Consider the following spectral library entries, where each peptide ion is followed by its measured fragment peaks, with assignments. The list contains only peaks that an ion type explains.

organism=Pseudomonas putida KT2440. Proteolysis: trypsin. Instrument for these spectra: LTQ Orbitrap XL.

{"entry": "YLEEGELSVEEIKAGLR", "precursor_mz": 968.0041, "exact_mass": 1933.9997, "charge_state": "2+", "mz_values": [136.075, 175.119, 249.159, 277.153, 345.223, 406.194, 416.260, 544.356, 829.934, 915.528, 1014.591, 1101.624, 1214.707, 1400.776, 1529.807, 1658.853], "intensity_values": [249, 54, 566, 427, 63, 132, 227, 208, 372, 408, 317, 1000, 549, 510, 200, 65], "assignment": ["imm Y", "y(1)", "a(2)", "b(2)", "y(3)", "b(3)", "y(4)", "y(5)", "y(15) 2+", "y(8)", "y(9)", "y(10)", "y(11)", "y(13)", "y(14)", "y(15)"]}
Confidence: 0.99